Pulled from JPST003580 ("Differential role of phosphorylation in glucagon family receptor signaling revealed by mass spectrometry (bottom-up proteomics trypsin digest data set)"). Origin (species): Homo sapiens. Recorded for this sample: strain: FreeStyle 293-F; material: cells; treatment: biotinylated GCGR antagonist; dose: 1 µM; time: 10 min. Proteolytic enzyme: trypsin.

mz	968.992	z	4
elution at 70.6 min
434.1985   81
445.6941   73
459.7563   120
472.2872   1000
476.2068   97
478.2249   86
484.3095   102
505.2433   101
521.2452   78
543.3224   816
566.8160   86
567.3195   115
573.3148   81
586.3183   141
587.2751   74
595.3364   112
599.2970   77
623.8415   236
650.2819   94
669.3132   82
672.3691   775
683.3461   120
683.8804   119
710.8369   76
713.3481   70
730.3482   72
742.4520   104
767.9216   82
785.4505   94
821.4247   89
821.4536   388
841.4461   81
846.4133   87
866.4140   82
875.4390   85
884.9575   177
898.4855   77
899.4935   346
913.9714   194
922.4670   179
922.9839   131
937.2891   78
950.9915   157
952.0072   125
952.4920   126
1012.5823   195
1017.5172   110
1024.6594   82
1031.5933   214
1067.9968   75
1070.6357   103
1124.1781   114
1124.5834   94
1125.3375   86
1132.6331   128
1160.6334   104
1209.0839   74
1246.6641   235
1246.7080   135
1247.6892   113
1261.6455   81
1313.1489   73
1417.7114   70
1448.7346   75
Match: [Carbamidomethyl]-LLISHEAPLTGGFASEISSTVQEEC[Carbamidomethyl]FLNLEAPISR
How sure: very low, 35%
Not ruled out: anything else (medium, 65%)
Peak labels: 472.29 = y(4); 543.32 = y(5); 672.37 = y(6); 785.45 = y(7); 899.49 = y(8); 1012.58 = y(9); 1448.73 = y(12); 484.31 = b(4); 821.45 = b(7); 459.76 = b(8)++; 1031.59 = b(9); 1132.63 = b(10); 566.82 = b(10)++; 595.34 = b(11)++; 1246.66 = b(12); 623.84 = b(12)++; 586.32 = b(11)-H2O++; 567.32 = b(10)++ isotope